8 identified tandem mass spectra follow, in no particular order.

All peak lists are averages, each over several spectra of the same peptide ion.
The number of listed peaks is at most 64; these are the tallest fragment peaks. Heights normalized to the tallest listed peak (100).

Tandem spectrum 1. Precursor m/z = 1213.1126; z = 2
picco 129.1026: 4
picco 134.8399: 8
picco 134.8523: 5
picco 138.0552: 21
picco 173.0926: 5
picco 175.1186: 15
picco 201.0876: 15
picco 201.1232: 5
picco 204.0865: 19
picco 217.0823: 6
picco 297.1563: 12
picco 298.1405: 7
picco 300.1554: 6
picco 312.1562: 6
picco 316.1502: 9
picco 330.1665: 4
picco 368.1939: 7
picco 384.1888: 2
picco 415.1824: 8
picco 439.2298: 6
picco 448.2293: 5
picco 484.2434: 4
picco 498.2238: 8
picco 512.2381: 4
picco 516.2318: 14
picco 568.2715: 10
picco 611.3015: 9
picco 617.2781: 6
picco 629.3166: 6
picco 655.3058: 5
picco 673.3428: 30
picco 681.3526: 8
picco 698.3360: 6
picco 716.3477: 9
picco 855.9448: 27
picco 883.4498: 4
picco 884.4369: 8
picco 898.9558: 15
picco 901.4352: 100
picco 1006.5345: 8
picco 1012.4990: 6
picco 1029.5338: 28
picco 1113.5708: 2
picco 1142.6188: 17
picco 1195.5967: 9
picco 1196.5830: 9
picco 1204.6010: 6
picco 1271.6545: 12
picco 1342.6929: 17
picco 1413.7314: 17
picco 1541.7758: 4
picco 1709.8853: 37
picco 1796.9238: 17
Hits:
1) AEVDTLSPAQAAELKPMPQSWR (0.99)
Monoisotopic mass: 2424.2107 Da | Bonds covered: 16 of 21 | From protein: Lipoprotein NlpE (nlpE, P40710) | Position in protein: 25-46 | Species: Escherichia coli | Order not fixed by the main ion series: A1-E2, P8-A9, P16-M17, P18-Q19, S20-W21
Peaks accounted for:
picco 129.1026: 4 = none
picco 134.8399: 8 = none
picco 134.8523: 5 = none
picco 138.0552: 21 = none
picco 173.0926: 5 = a2
picco 175.1186: 15 = y1
picco 201.0876: 15 = b2
picco 201.1232: 5 = int LS
picco 204.0865: 19 = none
picco 217.0823: 6 = int DT
picco 297.1563: 12 = int PAQ
picco 298.1405: 7 = int VDT-H2O
picco 300.1554: 6 = b3
picco 312.1562: 6 = int DTL-H2O
picco 316.1502: 9 = int VDT
picco 330.1665: 4 = int DTL
picco 368.1939: 7 = int PAQA
picco 384.1888: 2 = int SPAQ
picco 415.1824: 8 = b4
picco 439.2298: 6 = int PAQAA
picco 448.2293: 5 = y3
picco 484.2434: 4 = none
picco 498.2238: 8 = b5-H2O
picco 512.2381: 4 = none
picco 516.2318: 14 = b5
picco 568.2715: 10 = int PAQAAE
picco 611.3015: 9 = b6-H2O
picco 617.2781: 6 = none
picco 629.3166: 6 = b6
picco 655.3058: 5 = none
picco 673.3428: 30 = y5
picco 681.3526: 8 = none
picco 698.3360: 6 = b7-H2O
picco 716.3477: 9 = b7
picco 855.9448: 27 = none
picco 883.4498: 4 = none
picco 884.4369: 8 = b9
picco 898.9558: 15 = y16++
picco 901.4352: 100 = y7
picco 1006.5345: 8 = none
picco 1012.4990: 6 = b10
picco 1029.5338: 28 = y8
picco 1113.5708: 2 = none
picco 1142.6188: 17 = y9
picco 1195.5967: 9 = none
picco 1196.5830: 9 = none
picco 1204.6010: 6 = precursor-NH3++
picco 1271.6545: 12 = y10
picco 1342.6929: 17 = y11
picco 1413.7314: 17 = y12
picco 1541.7758: 4 = y13
picco 1709.8853: 37 = y15
picco 1796.9238: 17 = y16

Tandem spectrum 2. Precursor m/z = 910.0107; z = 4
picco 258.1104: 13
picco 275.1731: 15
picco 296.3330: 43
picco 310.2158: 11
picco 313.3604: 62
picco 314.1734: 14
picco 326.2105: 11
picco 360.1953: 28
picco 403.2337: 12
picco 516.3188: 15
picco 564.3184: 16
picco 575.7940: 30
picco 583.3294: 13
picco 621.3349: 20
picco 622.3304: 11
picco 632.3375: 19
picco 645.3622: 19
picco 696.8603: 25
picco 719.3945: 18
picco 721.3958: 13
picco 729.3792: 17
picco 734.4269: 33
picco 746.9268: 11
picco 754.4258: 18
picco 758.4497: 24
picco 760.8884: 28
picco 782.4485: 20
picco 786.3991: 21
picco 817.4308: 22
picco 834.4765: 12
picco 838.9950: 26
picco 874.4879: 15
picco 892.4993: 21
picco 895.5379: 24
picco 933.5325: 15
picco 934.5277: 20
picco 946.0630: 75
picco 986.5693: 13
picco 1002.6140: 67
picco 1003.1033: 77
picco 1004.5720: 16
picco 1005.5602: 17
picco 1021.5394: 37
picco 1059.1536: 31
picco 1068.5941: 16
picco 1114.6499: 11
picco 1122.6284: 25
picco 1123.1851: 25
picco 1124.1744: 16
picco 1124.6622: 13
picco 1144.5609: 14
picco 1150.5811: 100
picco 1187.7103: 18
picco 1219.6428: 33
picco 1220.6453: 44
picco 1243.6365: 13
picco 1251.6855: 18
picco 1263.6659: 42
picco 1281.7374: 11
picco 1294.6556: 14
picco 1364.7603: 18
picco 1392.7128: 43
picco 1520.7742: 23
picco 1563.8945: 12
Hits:
1) AEILHGISAEELEQLITLIAKLEHNIIELQAKG (0.99)
Monoisotopic mass: 3636.0138 Da | Bonds covered: 24 of 32 | From protein: Transcriptional regulator SlyA (slyA, P0A8W2) | Position in protein: 112-144 | Species: Escherichia coli | Order not fixed by the main ion series: A1-I3, L4-H5, S8-A9, H24-I26, A31-G33
Peaks accounted for:
picco 258.1104: 13 = int EQ
picco 275.1731: 15 = y3
picco 296.3330: 43 = none
picco 310.2158: 11 = none
picco 313.3604: 62 = none
picco 314.1734: 14 = b3
picco 326.2105: 11 = none
picco 360.1953: 28 = none
picco 403.2337: 12 = y4
picco 516.3188: 15 = y5
picco 564.3184: 16 = b5
picco 575.7940: 30 = b11++
picco 583.3294: 13 = none
picco 621.3349: 20 = b6
picco 622.3304: 11 = b6 isotope
picco 632.3375: 19 = b12++
picco 645.3622: 19 = y6
picco 696.8603: 25 = b13++
picco 719.3945: 18 = none
picco 721.3958: 13 = none
picco 729.3792: 17 = none
picco 734.4269: 33 = b7
picco 746.9268: 11 = y13++
picco 754.4258: 18 = none
picco 758.4497: 24 = y7
picco 760.8884: 28 = b14++
picco 782.4485: 20 = y14++
picco 786.3991: 21 = none
picco 817.4308: 22 = b15++
picco 834.4765: 12 = none
picco 838.9950: 26 = y15++
picco 874.4879: 15 = b9-H2O
picco 892.4993: 21 = b9
picco 895.5379: 24 = y16++
picco 933.5325: 15 = none
picco 934.5277: 20 = none
picco 946.0630: 75 = y17++
picco 986.5693: 13 = none
picco 1002.6140: 67 = y18++
picco 1003.1033: 77 = y18++ isotope
picco 1004.5720: 16 = none
picco 1005.5602: 17 = none
picco 1021.5394: 37 = b10
picco 1059.1536: 31 = y19++
picco 1068.5941: 16 = none
picco 1114.6499: 11 = none
picco 1122.6284: 25 = y10
picco 1123.1851: 25 = y20++
picco 1124.1744: 16 = none
picco 1124.6622: 13 = none
picco 1144.5609: 14 = none
picco 1150.5811: 100 = b11
picco 1187.7103: 18 = y21++
picco 1219.6428: 33 = none
picco 1220.6453: 44 = none
picco 1243.6365: 13 = none
picco 1251.6855: 18 = y11
picco 1263.6659: 42 = b12
picco 1281.7374: 11 = none
picco 1294.6556: 14 = none
picco 1364.7603: 18 = y12
picco 1392.7128: 43 = b13
picco 1520.7742: 23 = b14
picco 1563.8945: 12 = y14

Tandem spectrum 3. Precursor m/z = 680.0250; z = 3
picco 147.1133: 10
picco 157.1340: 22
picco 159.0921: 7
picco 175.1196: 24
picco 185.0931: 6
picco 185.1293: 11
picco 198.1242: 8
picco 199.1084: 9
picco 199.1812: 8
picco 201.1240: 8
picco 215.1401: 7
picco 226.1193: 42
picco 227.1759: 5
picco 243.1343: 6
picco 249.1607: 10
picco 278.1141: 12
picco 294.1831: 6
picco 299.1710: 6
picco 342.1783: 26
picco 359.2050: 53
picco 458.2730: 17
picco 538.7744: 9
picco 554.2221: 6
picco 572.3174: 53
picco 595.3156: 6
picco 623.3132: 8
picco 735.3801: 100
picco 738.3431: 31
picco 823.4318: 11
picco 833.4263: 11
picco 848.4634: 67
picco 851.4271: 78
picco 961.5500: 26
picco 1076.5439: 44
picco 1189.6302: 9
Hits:
1) AIAEHTDLPQ(deam)ILYNVPSR (0.99)
Monoisotopic mass: 2037.0531 Da | Bonds covered: 11 of 17 | From protein: 4-hydroxy-tetrahydrodipicolinate synthase (dapA, P0A6L2) | Position in protein: 121-138 | Species: Escherichia coli | Order not fixed by the main ion series: A1-I2, A3-T6, P9-Q10, P16-S17
Peaks accounted for:
picco 147.1133: 10 = none
picco 157.1340: 22 = a2
picco 159.0921: 7 = none
picco 175.1196: 24 = y1
picco 185.0931: 6 = int PS
picco 185.1293: 11 = b2
picco 198.1242: 8 = none
picco 199.1084: 9 = none
picco 199.1812: 8 = int IL-CO
picco 201.1240: 8 = none
picco 215.1401: 7 = int Q(deam)I-CO
picco 226.1193: 42 = none
picco 227.1759: 5 = int IL
picco 243.1343: 6 = int Q(deam)I
picco 249.1607: 10 = none
picco 278.1141: 12 = int YN
picco 294.1831: 6 = none
picco 299.1710: 6 = none
picco 342.1783: 26 = y3-NH3
picco 359.2050: 53 = y3
picco 458.2730: 17 = y4
picco 538.7744: 9 = none
picco 554.2221: 6 = none
picco 572.3174: 53 = y5
picco 595.3156: 6 = a6
picco 623.3132: 8 = b6
picco 735.3801: 100 = y6
picco 738.3431: 31 = b7
picco 823.4318: 11 = a8
picco 833.4263: 11 = none
picco 848.4634: 67 = y7
picco 851.4271: 78 = b8
picco 961.5500: 26 = y8
picco 1076.5439: 44 = none
picco 1189.6302: 9 = none

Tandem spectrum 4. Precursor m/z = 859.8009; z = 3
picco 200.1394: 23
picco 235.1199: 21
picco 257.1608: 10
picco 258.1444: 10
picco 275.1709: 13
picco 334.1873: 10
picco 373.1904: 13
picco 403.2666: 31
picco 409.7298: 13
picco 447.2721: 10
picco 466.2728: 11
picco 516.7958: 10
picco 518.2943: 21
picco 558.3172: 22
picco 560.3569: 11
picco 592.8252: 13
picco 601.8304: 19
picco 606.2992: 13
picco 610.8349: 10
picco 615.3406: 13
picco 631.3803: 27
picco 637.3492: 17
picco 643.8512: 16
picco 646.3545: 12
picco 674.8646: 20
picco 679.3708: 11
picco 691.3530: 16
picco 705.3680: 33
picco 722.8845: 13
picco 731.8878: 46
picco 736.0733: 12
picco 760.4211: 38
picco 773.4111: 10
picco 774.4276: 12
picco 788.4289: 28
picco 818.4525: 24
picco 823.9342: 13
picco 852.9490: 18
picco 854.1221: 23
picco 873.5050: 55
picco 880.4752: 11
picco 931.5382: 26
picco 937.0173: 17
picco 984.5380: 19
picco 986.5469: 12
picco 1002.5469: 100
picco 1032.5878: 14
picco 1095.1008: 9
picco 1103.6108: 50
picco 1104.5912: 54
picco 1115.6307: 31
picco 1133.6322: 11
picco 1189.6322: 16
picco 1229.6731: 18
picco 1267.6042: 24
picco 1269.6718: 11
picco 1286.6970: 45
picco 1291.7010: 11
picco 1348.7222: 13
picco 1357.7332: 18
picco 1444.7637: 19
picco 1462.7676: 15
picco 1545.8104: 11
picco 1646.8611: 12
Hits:
1) AKGDPHVLLTTSAGNIELELDKQK (0.99)
Monoisotopic mass: 2576.3810 Da | Bonds covered: 20 of 23 | From protein: Peptidyl-prolyl cis-trans isomerase A (ppiA, P0AFL3) | Position in protein: 25-48 | Species: Escherichia coli | Order not fixed by the main ion series: A1-K2, P5-H6, Q23-K24
Peaks accounted for:
picco 200.1394: 23 = b2
picco 235.1199: 21 = int PH
picco 257.1608: 10 = b3
picco 258.1444: 10 = y2-NH3
picco 275.1709: 13 = y2
picco 334.1873: 10 = int PHV
picco 373.1904: 13 = none
picco 403.2666: 31 = y3
picco 409.7298: 13 = b8++
picco 447.2721: 10 = int PHVL
picco 466.2728: 11 = b9++
picco 516.7958: 10 = b10++
picco 518.2943: 21 = y4
picco 558.3172: 22 = y9++
picco 560.3569: 11 = int PHVLL
picco 592.8252: 13 = none
picco 601.8304: 19 = b12-H2O++
picco 606.2992: 13 = b6
picco 610.8349: 10 = b12++
picco 615.3406: 13 = y10++
picco 631.3803: 27 = y5
picco 637.3492: 17 = b13-H2O++
picco 643.8512: 16 = y11++
picco 646.3545: 12 = b13++
picco 674.8646: 20 = b14++
picco 679.3708: 11 = y12++
picco 691.3530: 16 = none
picco 705.3680: 33 = b7
picco 722.8845: 13 = y13++
picco 731.8878: 46 = b15++
picco 736.0733: 12 = none
picco 760.4211: 38 = y6
picco 773.4111: 10 = y14++
picco 774.4276: 12 = y21+++
picco 788.4289: 28 = b16++
picco 818.4525: 24 = b8
picco 823.9342: 13 = y15++
picco 852.9490: 18 = b17++
picco 854.1221: 23 = precursor-NH3+++
picco 873.5050: 55 = y7
picco 880.4752: 11 = y16++
picco 931.5382: 26 = b9
picco 937.0173: 17 = y17++
picco 984.5380: 19 = y8-H2O
picco 986.5469: 12 = y18++
picco 1002.5469: 100 = y8
picco 1032.5878: 14 = b10
picco 1095.1008: 9 = y20-NH3++
picco 1103.6108: 50 = y20++
picco 1104.5912: 54 = none
picco 1115.6307: 31 = y9
picco 1133.6322: 11 = b11
picco 1189.6322: 16 = y22++
picco 1229.6731: 18 = y10
picco 1267.6042: 24 = none
picco 1269.6718: 11 = y11-NH3
picco 1286.6970: 45 = y11
picco 1291.7010: 11 = b13
picco 1348.7222: 13 = b14
picco 1357.7332: 18 = y12
picco 1444.7637: 19 = y13
picco 1462.7676: 15 = b15
picco 1545.8104: 11 = y14
picco 1646.8611: 12 = y15

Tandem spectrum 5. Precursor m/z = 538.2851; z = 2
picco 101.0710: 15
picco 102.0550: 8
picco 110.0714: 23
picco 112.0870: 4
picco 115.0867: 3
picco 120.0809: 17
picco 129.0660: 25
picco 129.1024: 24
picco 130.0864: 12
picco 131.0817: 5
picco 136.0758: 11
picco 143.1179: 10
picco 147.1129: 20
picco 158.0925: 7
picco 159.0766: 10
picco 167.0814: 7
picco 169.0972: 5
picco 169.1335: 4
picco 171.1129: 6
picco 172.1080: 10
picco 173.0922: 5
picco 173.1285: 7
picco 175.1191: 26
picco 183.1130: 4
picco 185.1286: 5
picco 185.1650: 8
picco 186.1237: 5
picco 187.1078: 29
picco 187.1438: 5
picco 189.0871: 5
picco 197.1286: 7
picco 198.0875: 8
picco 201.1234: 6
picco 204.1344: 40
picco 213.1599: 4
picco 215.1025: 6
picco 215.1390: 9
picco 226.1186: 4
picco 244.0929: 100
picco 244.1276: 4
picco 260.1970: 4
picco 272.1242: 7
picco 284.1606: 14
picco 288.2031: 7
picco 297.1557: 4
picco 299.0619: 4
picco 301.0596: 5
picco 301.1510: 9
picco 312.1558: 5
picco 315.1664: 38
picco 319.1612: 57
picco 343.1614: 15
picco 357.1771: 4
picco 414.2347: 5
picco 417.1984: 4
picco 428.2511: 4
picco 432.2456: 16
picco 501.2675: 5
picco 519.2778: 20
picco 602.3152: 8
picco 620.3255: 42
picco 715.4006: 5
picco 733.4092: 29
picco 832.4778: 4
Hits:
1) AGDVITSLN(deam)GK (0.99)
Monoisotopic mass: 1074.5557 Da | Bonds covered: 9 of 10 | From protein: Periplasmic serine endoprotease DegP (degP, P0C0V0) | Position in protein: 332-342 | Species: Escherichia coli | Order not fixed by the main ion series: A1-G2
Peaks accounted for:
picco 101.0710: 15 = a2
picco 102.0550: 8 = none
picco 110.0714: 23 = none
picco 112.0870: 4 = none
picco 115.0867: 3 = none
picco 120.0809: 17 = none
picco 129.0660: 25 = b2
picco 129.1024: 24 = y1-H2O
picco 130.0864: 12 = y1-NH3
picco 131.0817: 5 = none
picco 136.0758: 11 = none
picco 143.1179: 10 = none
picco 147.1129: 20 = y1
picco 158.0925: 7 = none
picco 159.0766: 10 = none
picco 167.0814: 7 = none
picco 169.0972: 5 = none
picco 169.1335: 4 = none
picco 171.1129: 6 = none
picco 172.1080: 10 = none
picco 173.0922: 5 = none
picco 173.1285: 7 = int SL-CO
picco 175.1191: 26 = none
picco 183.1130: 4 = int SL-H2O
picco 185.1286: 5 = none
picco 185.1650: 8 = int VI-CO
picco 186.1237: 5 = y2-H2O
picco 187.1078: 29 = y2-NH3
picco 187.1438: 5 = int IT-CO
picco 189.0871: 5 = int TS
picco 197.1286: 7 = int IT-H2O
picco 198.0875: 8 = none
picco 201.1234: 6 = int SL
picco 204.1344: 40 = y2
picco 213.1599: 4 = int VI
picco 215.1025: 6 = int DV
picco 215.1390: 9 = int IT
picco 226.1186: 4 = none
picco 244.0929: 100 = b3
picco 244.1276: 4 = none
picco 260.1970: 4 = none
picco 272.1242: 7 = int GDV
picco 284.1606: 14 = none
picco 288.2031: 7 = none
picco 297.1557: 4 = none
picco 299.0619: 4 = none
picco 301.0596: 5 = none
picco 301.1510: 9 = y3-H2O
picco 312.1558: 5 = none
picco 315.1664: 38 = a4
picco 319.1612: 57 = y3
picco 343.1614: 15 = b4
picco 357.1771: 4 = none
picco 414.2347: 5 = y4-H2O
picco 417.1984: 4 = int TSLN(deam)
picco 428.2511: 4 = none
picco 432.2456: 16 = y4
picco 501.2675: 5 = y5-H2O
picco 519.2778: 20 = y5
picco 602.3152: 8 = y6-H2O
picco 620.3255: 42 = y6
picco 715.4006: 5 = y7-H2O
picco 733.4092: 29 = y7
picco 832.4778: 4 = y8

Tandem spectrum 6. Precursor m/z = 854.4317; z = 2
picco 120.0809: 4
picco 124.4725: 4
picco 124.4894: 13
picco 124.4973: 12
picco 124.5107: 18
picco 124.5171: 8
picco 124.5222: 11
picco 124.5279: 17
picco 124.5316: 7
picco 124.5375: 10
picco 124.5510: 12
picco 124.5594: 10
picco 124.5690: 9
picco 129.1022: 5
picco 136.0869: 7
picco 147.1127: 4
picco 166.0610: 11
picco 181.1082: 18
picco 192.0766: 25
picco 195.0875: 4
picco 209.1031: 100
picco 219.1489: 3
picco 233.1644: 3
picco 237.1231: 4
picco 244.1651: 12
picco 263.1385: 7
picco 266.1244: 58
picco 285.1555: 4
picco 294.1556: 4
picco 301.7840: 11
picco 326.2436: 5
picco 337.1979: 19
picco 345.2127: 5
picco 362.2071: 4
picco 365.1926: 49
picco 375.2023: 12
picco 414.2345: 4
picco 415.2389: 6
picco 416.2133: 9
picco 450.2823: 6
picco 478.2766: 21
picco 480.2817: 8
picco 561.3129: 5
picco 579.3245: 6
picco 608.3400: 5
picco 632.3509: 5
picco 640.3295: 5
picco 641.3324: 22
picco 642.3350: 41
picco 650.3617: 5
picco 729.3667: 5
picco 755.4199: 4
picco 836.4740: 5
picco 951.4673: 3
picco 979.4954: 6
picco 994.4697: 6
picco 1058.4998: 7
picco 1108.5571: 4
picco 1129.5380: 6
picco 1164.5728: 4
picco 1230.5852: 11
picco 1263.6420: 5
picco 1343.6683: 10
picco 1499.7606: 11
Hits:
1) AHGVITASAGNHAQGVAF (0.90)
Monoisotopic mass: 1706.8489 Da | Bonds covered: 8 of 17 | From protein: L-threonine dehydratase biosynthetic IlvA (ilvA, P04968) | Position in protein: 79-96 | Species: Escherichia coli | Order not fixed by the main ion series: A1-H2, S8-N11, H12-V16, A17-F18
Peaks accounted for:
picco 120.0809: 4 = imm F
picco 124.4725: 4 = none
picco 124.4894: 13 = none
picco 124.4973: 12 = none
picco 124.5107: 18 = none
picco 124.5171: 8 = none
picco 124.5222: 11 = none
picco 124.5279: 17 = none
picco 124.5316: 7 = none
picco 124.5375: 10 = none
picco 124.5510: 12 = none
picco 124.5594: 10 = none
picco 124.5690: 9 = none
picco 129.1022: 5 = none
picco 136.0869: 7 = none
picco 147.1127: 4 = none
picco 166.0610: 11 = none
picco 181.1082: 18 = a2
picco 192.0766: 25 = none
picco 195.0875: 4 = int HG
picco 209.1031: 100 = b2
picco 219.1489: 3 = none
picco 233.1644: 3 = none
picco 237.1231: 4 = y2
picco 244.1651: 12 = none
picco 263.1385: 7 = none
picco 266.1244: 58 = b3
picco 285.1555: 4 = int QGV
picco 294.1556: 4 = int HGV
picco 301.7840: 11 = none
picco 326.2436: 5 = none
picco 337.1979: 19 = a4
picco 345.2127: 5 = none
picco 362.2071: 4 = none
picco 365.1926: 49 = b4
picco 375.2023: 12 = y4-H2O
picco 414.2345: 4 = none
picco 415.2389: 6 = none
picco 416.2133: 9 = none
picco 450.2823: 6 = a5
picco 478.2766: 21 = b5
picco 480.2817: 8 = none
picco 561.3129: 5 = b6-H2O
picco 579.3245: 6 = b6
picco 608.3400: 5 = none
picco 632.3509: 5 = b7-H2O
picco 640.3295: 5 = none
picco 641.3324: 22 = none
picco 642.3350: 41 = none
picco 650.3617: 5 = b7
picco 729.3667: 5 = y7
picco 755.4199: 4 = none
picco 836.4740: 5 = none
picco 951.4673: 3 = none
picco 979.4954: 6 = b11
picco 994.4697: 6 = none
picco 1058.4998: 7 = y11
picco 1108.5571: 4 = none
picco 1129.5380: 6 = y12
picco 1164.5728: 4 = none
picco 1230.5852: 11 = y13
picco 1263.6420: 5 = none
picco 1343.6683: 10 = y14
picco 1499.7606: 11 = y16

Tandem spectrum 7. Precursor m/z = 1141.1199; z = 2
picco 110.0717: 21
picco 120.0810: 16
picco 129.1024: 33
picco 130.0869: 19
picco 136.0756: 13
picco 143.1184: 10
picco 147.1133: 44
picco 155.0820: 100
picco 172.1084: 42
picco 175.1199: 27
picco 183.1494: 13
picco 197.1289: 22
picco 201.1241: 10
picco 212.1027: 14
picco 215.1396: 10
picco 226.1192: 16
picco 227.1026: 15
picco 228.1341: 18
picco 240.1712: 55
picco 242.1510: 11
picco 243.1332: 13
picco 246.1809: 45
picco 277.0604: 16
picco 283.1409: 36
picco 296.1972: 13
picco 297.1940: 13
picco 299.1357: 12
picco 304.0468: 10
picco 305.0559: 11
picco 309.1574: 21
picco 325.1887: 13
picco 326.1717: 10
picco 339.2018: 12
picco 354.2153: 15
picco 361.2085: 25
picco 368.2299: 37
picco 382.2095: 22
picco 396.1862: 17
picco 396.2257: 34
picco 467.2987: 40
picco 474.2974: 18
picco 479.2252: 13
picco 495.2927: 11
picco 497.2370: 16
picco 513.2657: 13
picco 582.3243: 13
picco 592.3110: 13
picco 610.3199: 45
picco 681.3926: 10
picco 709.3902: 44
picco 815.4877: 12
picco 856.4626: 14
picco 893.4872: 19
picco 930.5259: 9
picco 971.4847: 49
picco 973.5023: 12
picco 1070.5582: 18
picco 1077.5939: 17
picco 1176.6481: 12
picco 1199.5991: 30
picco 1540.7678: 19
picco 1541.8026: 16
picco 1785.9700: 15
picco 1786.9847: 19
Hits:
1) AGVPGIPPN(deam)STLVFDVELLDVK (0.99)
Monoisotopic mass: 2280.2253 Da | Bonds covered: 12 of 21 | From protein: FKBP-type peptidyl-prolyl cis-trans isomerase FkpA (fkpA, P45523) | Position in protein: 228-249 | Species: Escherichia coli | Order not fixed by the main ion series: A1-V3, P7-L12, V16-L18
Peaks accounted for:
picco 110.0717: 21 = none
picco 120.0810: 16 = imm F
picco 129.1024: 33 = y1-H2O
picco 130.0869: 19 = y1-NH3
picco 136.0756: 13 = none
picco 143.1184: 10 = none
picco 147.1133: 44 = y1
picco 155.0820: 100 = none
picco 172.1084: 42 = none
picco 175.1199: 27 = none
picco 183.1494: 13 = none
picco 197.1289: 22 = none
picco 201.1241: 10 = none
picco 212.1027: 14 = none
picco 215.1396: 10 = none
picco 226.1192: 16 = none
picco 227.1026: 15 = none
picco 228.1341: 18 = b3
picco 240.1712: 55 = none
picco 242.1510: 11 = none
picco 243.1332: 13 = none
picco 246.1809: 45 = y2
picco 277.0604: 16 = none
picco 283.1409: 36 = none
picco 296.1972: 13 = none
picco 297.1940: 13 = a4
picco 299.1357: 12 = none
picco 304.0468: 10 = none
picco 305.0559: 11 = none
picco 309.1574: 21 = none
picco 325.1887: 13 = b4
picco 326.1717: 10 = none
picco 339.2018: 12 = none
picco 354.2153: 15 = a5
picco 361.2085: 25 = y3
picco 368.2299: 37 = none
picco 382.2095: 22 = b5
picco 396.1862: 17 = none
picco 396.2257: 34 = none
picco 467.2987: 40 = a6
picco 474.2974: 18 = y4
picco 479.2252: 13 = none
picco 495.2927: 11 = b6
picco 497.2370: 16 = none
picco 513.2657: 13 = none
picco 582.3243: 13 = none
picco 592.3110: 13 = none
picco 610.3199: 45 = none
picco 681.3926: 10 = none
picco 709.3902: 44 = none
picco 815.4877: 12 = y7
picco 856.4626: 14 = none
picco 893.4872: 19 = none
picco 930.5259: 9 = y8
picco 971.4847: 49 = none
picco 973.5023: 12 = none
picco 1070.5582: 18 = none
picco 1077.5939: 17 = y9
picco 1176.6481: 12 = y10
picco 1199.5991: 30 = none
picco 1540.7678: 19 = none
picco 1541.8026: 16 = none
picco 1785.9700: 15 = none
picco 1786.9847: 19 = y16

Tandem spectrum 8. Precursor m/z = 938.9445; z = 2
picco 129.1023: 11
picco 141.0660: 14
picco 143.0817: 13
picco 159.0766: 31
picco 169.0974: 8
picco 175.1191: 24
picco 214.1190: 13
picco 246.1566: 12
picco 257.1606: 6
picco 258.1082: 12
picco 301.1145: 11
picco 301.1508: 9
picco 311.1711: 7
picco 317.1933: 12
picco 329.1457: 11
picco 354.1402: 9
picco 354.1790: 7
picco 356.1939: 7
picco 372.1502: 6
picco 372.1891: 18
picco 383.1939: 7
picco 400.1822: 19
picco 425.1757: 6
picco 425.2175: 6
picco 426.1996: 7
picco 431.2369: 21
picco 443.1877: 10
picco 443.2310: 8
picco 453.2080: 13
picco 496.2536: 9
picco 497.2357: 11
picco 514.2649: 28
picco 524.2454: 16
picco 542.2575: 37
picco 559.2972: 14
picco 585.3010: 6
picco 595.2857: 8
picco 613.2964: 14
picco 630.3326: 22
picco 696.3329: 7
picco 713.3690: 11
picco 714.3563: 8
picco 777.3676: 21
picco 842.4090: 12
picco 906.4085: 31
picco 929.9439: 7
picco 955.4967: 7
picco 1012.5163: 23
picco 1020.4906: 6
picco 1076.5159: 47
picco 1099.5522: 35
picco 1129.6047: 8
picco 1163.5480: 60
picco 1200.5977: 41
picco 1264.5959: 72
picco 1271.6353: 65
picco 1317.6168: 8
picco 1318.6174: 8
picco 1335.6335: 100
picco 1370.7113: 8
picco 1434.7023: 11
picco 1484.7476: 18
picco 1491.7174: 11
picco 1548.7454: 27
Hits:
1) AAN(deam)AGGVATSGLEM(ox)AQNAAR (0.99)
Monoisotopic mass: 1875.8745 Da | Bonds covered: 17 of 19 | From protein: NADP-specific glutamate dehydrogenase (gdhA, P00370) | Position in protein: 371-390 | Species: Escherichia coli | Order not fixed by the main ion series: G11-L12
Peaks accounted for:
picco 129.1023: 11 = none
picco 141.0660: 14 = none
picco 143.0817: 13 = b2
picco 159.0766: 31 = none
picco 169.0974: 8 = none
picco 175.1191: 24 = y1
picco 214.1190: 13 = int GGV
picco 246.1566: 12 = y2
picco 257.1606: 6 = none
picco 258.1082: 12 = b3
picco 301.1145: 11 = int N(deam)AGG
picco 301.1508: 9 = a4
picco 311.1711: 7 = none
picco 317.1933: 12 = y3
picco 329.1457: 11 = b4
picco 354.1402: 9 = none
picco 354.1790: 7 = none
picco 356.1939: 7 = none
picco 372.1502: 6 = none
picco 372.1891: 18 = none
picco 383.1939: 7 = none
picco 400.1822: 19 = none
picco 425.1757: 6 = b6-H2O
picco 425.2175: 6 = none
picco 426.1996: 7 = none
picco 431.2369: 21 = y4
picco 443.1877: 10 = b6
picco 443.2310: 8 = none
picco 453.2080: 13 = none
picco 496.2536: 9 = none
picco 497.2357: 11 = none
picco 514.2649: 28 = a7
picco 524.2454: 16 = b7-H2O
picco 542.2575: 37 = b7
picco 559.2972: 14 = y5
picco 585.3010: 6 = a8
picco 595.2857: 8 = b8-H2O
picco 613.2964: 14 = b8
picco 630.3326: 22 = y6
picco 696.3329: 7 = b9-H2O
picco 713.3690: 11 = y7-CH4SO
picco 714.3563: 8 = none
picco 777.3676: 21 = y7
picco 842.4090: 12 = y8-CH4SO
picco 906.4085: 31 = y8
picco 929.9439: 7 = precursor-H2O++
picco 955.4967: 7 = y9-CH4SO
picco 1012.5163: 23 = y10-CH4SO
picco 1020.4906: 6 = none
picco 1076.5159: 47 = y10
picco 1099.5522: 35 = y11-CH4SO
picco 1129.6047: 8 = none
picco 1163.5480: 60 = y11
picco 1200.5977: 41 = y12-CH4SO
picco 1264.5959: 72 = y12
picco 1271.6353: 65 = y13-CH4SO
picco 1317.6168: 8 = y13-H2O
picco 1318.6174: 8 = y13-H2O isotope
picco 1335.6335: 100 = y13
picco 1370.7113: 8 = y14-CH4SO
picco 1434.7023: 11 = y14
picco 1484.7476: 18 = y16-CH4SO
picco 1491.7174: 11 = y15
picco 1548.7454: 27 = y16

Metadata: This sample is of Escherichia coli origin. For these spectra the fragmentation method was HCD.